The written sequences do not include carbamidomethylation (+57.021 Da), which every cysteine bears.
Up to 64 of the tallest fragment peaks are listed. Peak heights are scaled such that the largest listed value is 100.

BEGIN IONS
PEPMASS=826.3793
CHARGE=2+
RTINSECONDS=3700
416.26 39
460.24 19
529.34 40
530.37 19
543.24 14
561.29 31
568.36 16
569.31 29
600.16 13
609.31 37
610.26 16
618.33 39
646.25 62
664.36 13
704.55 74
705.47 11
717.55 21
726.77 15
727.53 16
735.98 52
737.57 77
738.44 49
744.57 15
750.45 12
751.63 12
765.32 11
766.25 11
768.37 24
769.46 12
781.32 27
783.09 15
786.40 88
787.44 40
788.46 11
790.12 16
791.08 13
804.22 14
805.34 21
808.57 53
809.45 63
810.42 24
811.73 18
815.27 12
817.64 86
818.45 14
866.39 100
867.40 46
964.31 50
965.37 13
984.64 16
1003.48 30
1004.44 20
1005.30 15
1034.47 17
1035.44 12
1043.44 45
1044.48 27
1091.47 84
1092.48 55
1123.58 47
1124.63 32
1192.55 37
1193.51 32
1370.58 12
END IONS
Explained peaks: {"y(5)+": 609.31, "y(7)+ +PC": 866.39, "y(9)+ +PA": 1034.47, "y(10)+ +G": 1091.47, "y(11)+ +T": 1192.55, "b(4)+": 460.24, "b(5)+ +T": 561.29, "b(6)+ +G": 618.33, "b(8)+ +PA": 786.40, "b(10)+ +PC": 1043.44, "b(5)-H2O+": 543.24, "b(8)-H2O+": 768.37, "parent-H2O++": 817.64, "y(5)+ 13C": 610.26, "b(8)+ 13C": 787.44, "y(7)+ 13C": 867.40, "y(9)+ 13C": 1035.44, "b(10)+ 13C": 1044.48, "y(10)+ 13C": 1092.48, "y(11)+ 13C": 1193.51}
Proposed sequence: TVCVTGPAPCPTQTY (0.90)
PTMs: only the fixed ones
Precursor mass error: +3.6 ppm
Share of listed intensity explained: 42%
Bond coverage: 5 of 14
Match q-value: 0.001
Cleavage: one end was not made by the enzyme
Order not shown by the fragments: T1-V4, P7-A8, P9-C10, P11-Y15

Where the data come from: Material from Homo sapiens was analysed. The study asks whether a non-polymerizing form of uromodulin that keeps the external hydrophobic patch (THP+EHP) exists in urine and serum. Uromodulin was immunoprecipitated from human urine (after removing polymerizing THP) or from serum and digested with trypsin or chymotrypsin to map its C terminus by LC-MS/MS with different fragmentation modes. Experimental condition: method: Orbitrap Fusion Lumos, chymotrypsin digest, CID. Proteins were subjected to digestion with chymotrypsin. The technique used to fragment the peptides was CID. Low-resolution MS/MS; allow 0.5 m/z on fragment masses.